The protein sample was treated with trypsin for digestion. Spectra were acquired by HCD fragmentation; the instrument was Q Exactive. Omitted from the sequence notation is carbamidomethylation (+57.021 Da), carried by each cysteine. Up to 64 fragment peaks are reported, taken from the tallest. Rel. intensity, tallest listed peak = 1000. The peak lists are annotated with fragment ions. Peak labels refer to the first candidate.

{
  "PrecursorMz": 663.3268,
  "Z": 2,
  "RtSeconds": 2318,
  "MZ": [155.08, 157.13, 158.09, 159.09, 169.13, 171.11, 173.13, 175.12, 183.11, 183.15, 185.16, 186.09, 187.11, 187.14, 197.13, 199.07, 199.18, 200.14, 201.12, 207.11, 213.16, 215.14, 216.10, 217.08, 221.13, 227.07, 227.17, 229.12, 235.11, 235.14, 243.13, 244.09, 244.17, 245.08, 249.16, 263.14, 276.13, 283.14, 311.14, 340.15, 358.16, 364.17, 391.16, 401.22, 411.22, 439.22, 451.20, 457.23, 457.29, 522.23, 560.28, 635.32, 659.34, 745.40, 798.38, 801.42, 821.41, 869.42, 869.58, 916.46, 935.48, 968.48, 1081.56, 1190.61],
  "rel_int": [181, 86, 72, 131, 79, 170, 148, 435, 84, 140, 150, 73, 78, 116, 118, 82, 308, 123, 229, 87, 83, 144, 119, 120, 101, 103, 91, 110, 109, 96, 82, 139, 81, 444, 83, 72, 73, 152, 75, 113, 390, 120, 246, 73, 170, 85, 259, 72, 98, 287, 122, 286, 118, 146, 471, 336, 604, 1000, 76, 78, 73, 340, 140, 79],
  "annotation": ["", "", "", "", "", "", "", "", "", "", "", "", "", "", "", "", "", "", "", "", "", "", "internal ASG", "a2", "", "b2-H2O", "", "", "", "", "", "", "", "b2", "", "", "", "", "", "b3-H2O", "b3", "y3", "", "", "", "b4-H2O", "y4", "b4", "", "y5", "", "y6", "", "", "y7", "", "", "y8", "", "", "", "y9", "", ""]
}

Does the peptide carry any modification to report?
No, nothing to report.

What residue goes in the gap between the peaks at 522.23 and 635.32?
The spacing of 113.09 matches leucine or isoleucine (L/I), whose residue mass is 113.08.

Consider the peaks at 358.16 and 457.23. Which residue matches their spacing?
The separation is 99.07, consistent with valine (V) at residue mass 99.07.

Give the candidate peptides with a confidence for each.
1) EDLVAYLASGCK, confident

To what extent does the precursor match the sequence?
The calculated m/z is 663.3239, so the error is +4.3 ppm.

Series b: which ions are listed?
b2, b3 and b4.